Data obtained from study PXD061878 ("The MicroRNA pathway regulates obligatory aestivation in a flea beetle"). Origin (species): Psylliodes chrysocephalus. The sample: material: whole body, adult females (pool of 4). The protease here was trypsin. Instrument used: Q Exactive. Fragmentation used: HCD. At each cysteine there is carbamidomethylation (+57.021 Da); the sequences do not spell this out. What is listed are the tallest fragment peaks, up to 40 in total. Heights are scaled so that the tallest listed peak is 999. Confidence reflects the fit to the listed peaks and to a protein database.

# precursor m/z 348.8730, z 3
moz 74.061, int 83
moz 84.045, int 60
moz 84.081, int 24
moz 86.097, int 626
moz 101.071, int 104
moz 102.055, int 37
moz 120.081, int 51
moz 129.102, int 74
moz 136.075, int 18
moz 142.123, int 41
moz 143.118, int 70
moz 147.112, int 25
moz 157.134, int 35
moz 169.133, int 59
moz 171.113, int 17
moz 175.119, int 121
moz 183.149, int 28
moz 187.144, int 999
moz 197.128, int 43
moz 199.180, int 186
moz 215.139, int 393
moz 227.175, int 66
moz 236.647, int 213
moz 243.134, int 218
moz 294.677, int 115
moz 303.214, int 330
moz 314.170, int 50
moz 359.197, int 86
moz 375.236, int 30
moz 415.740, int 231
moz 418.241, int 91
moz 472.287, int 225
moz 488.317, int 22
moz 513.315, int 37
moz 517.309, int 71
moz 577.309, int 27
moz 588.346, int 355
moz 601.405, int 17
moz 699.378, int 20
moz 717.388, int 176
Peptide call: TILEAVDKR (prob. 99%)
Formula: C45H81N13O15 | Precursor mass error: -0.3 ppm | Matched intensity: 86% | Source protein: GH18 domain-containing protein (PSYICH_LOCUS14918, A0A9P0D5I4) | Organism: Psylliodes chrysocephalus | Neutral mass: 1043.597 Da | Order not fixed by the main ion series: none
Fragment ions:
a2 187.144
imm L/I 86.097
b2 215.139
y5 588.346
y2 303.214
y7++ 415.740
y8++ 472.287
int. LE 243.134
int. IL-CO 199.180
y6 717.388
y1 175.119
y5++ 294.677
y3 418.241
y6++ 359.197
a1 74.061
y4 517.309
int. AV-CO 143.118
int. IL 227.175
imm E-H2O 84.045
int. LEA 314.170
b2-H2O 197.128
imm E 102.055
imm K-NH3 84.081
y6-H2O 699.378
int. AV 171.113